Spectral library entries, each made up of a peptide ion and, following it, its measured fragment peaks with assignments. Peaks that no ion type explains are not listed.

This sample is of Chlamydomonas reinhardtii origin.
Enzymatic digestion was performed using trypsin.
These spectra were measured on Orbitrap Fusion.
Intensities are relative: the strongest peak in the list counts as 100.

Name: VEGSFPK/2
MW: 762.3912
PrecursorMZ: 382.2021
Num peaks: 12
120.081 31 imm(F)
129.102 38 y1-H2O
130.086 19 y1-NH3
147.113 22 y1
201.123 62 a2
226.155 16 y2-H2O
229.118 14 b2
244.165 100 y2
391.234 8 y3
535.287 59 y5
646.320 13 y6-H2O
664.330 46 y6
Conf.: confident, 99%